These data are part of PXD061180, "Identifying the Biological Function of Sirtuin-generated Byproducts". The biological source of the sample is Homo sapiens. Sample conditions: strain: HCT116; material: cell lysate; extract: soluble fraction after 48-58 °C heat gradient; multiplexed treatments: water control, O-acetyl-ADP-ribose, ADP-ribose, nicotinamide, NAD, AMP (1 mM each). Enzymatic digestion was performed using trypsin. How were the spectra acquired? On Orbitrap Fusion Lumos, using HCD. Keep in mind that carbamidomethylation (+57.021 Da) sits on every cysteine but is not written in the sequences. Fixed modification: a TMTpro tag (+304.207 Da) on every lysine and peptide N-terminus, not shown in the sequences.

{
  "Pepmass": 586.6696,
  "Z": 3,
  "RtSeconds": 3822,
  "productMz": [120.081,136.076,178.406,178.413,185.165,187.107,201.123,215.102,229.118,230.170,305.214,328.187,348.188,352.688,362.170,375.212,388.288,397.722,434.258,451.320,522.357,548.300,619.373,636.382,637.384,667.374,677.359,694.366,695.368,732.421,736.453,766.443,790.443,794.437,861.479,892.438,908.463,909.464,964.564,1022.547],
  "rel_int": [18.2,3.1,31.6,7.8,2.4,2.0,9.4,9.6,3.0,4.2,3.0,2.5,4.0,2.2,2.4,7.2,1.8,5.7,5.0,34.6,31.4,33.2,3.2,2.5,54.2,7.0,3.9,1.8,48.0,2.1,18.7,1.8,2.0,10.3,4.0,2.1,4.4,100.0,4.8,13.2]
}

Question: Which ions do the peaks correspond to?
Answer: 120.081: F immonium, 187.107: VD-CO internal, 201.123: DI-CO internal, 215.102: VD internal, 229.118: DI internal, 305.214: whole tag, 328.187: VDI internal, 362.170: FVD internal, 434.258: b1, 451.320: y1, 522.357: y2, 548.300: b2, 619.373: y3-H2O, 637.384: y3, 667.374: a3, 677.359: b3-H2O, 695.368: b3, 736.453: y4, 766.443: a4, 794.437: b4, 892.438: b5-NH3, 909.464: b5, 964.564: y6, 1022.547: b6

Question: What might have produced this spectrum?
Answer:
1) ENFVDIVDAK	99%

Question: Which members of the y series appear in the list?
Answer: y1, y2, y3, y4 and y6.

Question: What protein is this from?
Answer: Cytochrome c oxidase assembly factor 1 homolog (COA1, Q9GZY4), residues 79 to 88.